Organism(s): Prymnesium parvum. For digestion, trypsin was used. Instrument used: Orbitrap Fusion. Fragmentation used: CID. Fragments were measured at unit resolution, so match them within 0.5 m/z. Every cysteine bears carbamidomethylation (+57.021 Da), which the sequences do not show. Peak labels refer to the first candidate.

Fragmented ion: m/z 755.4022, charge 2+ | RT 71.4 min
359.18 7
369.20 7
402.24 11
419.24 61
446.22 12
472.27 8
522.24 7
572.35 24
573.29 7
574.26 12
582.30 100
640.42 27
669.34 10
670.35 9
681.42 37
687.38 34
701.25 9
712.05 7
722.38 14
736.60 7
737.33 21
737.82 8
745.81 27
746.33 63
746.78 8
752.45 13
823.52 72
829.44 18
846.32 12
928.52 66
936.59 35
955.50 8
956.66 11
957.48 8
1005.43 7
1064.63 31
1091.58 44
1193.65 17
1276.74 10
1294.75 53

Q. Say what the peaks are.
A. y3 +PFR 419.24 | y4 +Y 582.30 | y5 +V 681.42 | y6 +A 752.45 | y7 +A 823.52 | y8 +L 936.59 | y9 +Q 1064.63 | y10 +E 1193.65 | y11 +T 1294.75 | y12 2+ +K 712.05 | b4 446.22 | b5 +Q 574.26 | b6 +L 687.38 | b8 +AA 829.44 | b9 +V 928.52 | b10 +Y 1091.58 | y3-NH3 402.24 | y11-H2O 1276.74 | b6-H2O 669.34 | parent-H2O 2+ 746.33

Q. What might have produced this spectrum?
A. SKTEQLAAVYPFR, 99%

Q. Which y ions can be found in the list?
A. y3, y4, y5, y6, y7, y8, y9, y10, y11 and y12.

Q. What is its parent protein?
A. V-type proton ATPase subunit C (AB1Y20_008614, A0AB34ITP9), residues 25 to 37.

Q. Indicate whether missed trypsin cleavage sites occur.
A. 1, on the C-terminal side of K2.